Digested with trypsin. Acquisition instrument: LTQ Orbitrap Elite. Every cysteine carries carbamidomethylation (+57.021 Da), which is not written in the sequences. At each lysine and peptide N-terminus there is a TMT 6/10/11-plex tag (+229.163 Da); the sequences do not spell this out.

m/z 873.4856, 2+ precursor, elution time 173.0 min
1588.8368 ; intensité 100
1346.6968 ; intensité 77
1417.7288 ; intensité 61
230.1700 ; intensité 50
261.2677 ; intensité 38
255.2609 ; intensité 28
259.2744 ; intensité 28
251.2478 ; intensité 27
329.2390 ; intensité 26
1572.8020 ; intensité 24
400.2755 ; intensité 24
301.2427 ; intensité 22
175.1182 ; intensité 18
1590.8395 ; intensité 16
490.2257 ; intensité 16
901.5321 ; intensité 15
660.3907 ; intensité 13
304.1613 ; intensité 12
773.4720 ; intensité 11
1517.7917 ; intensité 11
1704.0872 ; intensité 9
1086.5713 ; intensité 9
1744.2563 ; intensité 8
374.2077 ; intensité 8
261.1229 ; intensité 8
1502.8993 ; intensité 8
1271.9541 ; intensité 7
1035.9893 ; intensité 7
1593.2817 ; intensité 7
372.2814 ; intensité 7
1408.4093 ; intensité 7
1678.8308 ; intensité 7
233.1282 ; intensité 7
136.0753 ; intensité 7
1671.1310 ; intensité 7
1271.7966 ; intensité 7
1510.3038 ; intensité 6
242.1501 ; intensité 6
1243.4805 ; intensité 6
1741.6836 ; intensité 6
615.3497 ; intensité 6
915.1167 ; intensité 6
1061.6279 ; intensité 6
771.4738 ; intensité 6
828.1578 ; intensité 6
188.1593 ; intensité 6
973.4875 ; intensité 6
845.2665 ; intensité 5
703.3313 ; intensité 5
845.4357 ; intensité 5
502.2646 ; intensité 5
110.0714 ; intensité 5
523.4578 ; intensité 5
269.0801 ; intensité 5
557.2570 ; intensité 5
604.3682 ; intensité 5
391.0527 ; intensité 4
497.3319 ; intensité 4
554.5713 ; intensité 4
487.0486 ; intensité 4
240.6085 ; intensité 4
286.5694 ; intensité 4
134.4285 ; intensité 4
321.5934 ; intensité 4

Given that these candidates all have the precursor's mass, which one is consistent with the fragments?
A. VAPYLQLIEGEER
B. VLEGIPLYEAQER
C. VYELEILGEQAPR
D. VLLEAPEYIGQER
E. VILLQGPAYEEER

Best fit: A
Looking at matched b and y ions, we get 14 for A, 4 for B, 3 for C, 4 for D and 4 for E.

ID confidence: 0.99
Peak assignments:
1346.70	y11
1417.73	y12
230.17	whole tag
329.24	b1
400.28	b2
301.24	a1
175.12	y1
490.23	y4
901.53	b6
660.39	b4
304.16	y2
773.47	b5
1086.57	y9
374.21	PYL internal
372.28	a2
136.08	imm. Y
615.35	PYLQL internal
973.49	y8
845.44	y7
502.26	PYLQ internal
497.33	b3